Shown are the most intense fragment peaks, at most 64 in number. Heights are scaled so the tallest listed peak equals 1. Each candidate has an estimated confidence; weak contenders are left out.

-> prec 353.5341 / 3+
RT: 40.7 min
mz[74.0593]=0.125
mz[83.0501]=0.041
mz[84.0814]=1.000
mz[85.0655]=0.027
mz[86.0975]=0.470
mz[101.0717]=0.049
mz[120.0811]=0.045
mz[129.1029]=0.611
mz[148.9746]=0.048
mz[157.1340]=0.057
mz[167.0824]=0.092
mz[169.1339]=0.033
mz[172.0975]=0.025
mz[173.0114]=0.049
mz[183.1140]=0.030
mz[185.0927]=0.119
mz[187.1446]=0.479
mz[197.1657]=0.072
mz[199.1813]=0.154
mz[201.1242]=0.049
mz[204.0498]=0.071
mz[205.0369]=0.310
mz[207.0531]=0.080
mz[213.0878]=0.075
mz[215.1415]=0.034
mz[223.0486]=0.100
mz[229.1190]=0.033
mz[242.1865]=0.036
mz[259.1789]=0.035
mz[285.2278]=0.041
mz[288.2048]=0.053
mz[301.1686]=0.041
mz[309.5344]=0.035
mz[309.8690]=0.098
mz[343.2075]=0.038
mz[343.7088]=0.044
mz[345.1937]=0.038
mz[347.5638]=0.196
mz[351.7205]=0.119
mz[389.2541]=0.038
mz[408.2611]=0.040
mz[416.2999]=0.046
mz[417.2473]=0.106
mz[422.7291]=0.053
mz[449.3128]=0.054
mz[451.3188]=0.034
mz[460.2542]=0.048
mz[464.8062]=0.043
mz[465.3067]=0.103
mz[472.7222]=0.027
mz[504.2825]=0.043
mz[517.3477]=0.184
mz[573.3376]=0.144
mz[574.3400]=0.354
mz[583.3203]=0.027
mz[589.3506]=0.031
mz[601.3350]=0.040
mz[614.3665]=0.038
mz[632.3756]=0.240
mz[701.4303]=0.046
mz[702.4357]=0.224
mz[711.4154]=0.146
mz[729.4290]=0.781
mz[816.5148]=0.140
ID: TLDPDTLRK
Estimated probability: 99%
Modified residues: none; Chemical formula: C45H79N13O16; Calculated monoisotopic mass: 1057.5768 Da; Precursor mass error: +3.5 ppm; Share of listed intensity explained: 53%; Source protein: E3 ubiquitin-protein ligase MYCBP2 (MYCBP2, O75592); Location: 2875-2883; Stretches of unproven order: T1-L2, L7-R8
Fragment annotation: 74.0593 is y1++, 416.2999 is y3, 517.3477 is y4, 259.1789 is y4++, 632.3756 is y5, 729.4290 is y6, 422.7291 is y7++, 215.1415 is b2, 129.1029 is y1-H2O, 614.3665 is y5-H2O, 711.4154 is y6-H2O, 187.1446 is a2, 583.3203 is PDTLR internal, 84.0814 is K-NH3 immonium, 86.0975 is L/I immonium

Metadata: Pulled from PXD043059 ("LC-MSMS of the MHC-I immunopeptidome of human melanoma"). Organism(s): Homo sapiens. The study maps the MHC class I immunopeptidome of human melanoma to identify tumor antigens for immunotherapy. HLA class I-bound peptides were immunopurified and sequenced by LC-MS/MS, and the peptides were identified against sample-specific databases built from RNA-sequencing. The deposited runs come from several melanoma samples (cell lines or tumor tissues), each injected once or twice, with no treatment groups. Measurement was carried out with no protease digestion. MS instrument: orbitrap.